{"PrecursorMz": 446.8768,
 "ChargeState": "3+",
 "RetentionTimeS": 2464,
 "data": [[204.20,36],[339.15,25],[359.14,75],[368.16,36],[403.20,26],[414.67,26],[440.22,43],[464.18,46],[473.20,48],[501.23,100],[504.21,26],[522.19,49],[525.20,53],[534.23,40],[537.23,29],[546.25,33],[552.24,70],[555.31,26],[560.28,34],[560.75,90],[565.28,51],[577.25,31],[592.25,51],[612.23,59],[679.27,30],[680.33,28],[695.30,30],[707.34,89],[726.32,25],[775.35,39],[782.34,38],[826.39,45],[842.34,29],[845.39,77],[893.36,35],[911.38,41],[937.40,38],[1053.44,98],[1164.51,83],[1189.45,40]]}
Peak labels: 525.20 -> y5, 612.23 -> y6 +S, 1164.51 -> b12, 937.40 -> y9-H2O
Matches:
* GVQVETISPGDGR and an aluminium ion in place of three protons (+23.958 Da), position not fixed by the fragments [40%]

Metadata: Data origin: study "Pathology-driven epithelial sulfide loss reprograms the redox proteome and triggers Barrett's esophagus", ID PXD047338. The origin of the sample is Homo sapiens. Sample conditions: material: esophageal biopsy. The protease here was trypsin. Instrument | timsTOF Pro 2.